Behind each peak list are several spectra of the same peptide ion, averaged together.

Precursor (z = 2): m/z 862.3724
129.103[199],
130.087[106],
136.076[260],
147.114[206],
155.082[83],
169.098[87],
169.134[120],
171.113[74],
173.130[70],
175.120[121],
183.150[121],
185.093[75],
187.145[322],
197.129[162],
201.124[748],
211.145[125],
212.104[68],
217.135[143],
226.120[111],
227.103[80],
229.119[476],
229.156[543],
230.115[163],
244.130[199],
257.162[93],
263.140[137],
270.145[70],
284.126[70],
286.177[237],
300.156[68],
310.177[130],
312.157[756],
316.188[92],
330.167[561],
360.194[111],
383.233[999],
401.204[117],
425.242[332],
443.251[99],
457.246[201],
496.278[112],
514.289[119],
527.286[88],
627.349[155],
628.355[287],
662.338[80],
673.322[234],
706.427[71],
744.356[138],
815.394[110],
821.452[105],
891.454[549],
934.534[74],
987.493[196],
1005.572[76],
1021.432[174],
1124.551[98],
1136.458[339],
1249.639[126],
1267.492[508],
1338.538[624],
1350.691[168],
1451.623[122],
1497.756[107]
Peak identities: 147.114 = y1 +K | 310.177 = y2 +Y | 457.246 = y3 +F | 673.322 = y5 +SE | 744.356 = y6 +A | 815.394 = y7 +A | 229.119 = b2 +DI | 330.167 = b3 +T | 443.251 = b4 +L | 514.289 = b5 +A | 1267.492 = b12 | 129.103 = y1-H2O | 130.087 = y1-NH3 | 312.157 = b3-H2O | 425.242 = b4-H2O | 496.278 = b5-H2O | 201.124 = a2 | 212.104 = int. AAS-H2O | 230.115 = int. AAS | 286.177 = int. TLA | 136.076 = imm. Y
Likeliest peptide: DITLAMDC(mmts)AASEFYK
Confidence: firm
Runners-up: -
PTMs: methylthio (MMTS) blocking on C8
Calculated monoisotopic mass: 1722.7303 Da
Intensity explained: 43%
Species: Escherichia coli
Order not shown by the fragments: D1-I2, M6-C8, S11-E12

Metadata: Sample from Escherichia coli. Fragmentation = HCD.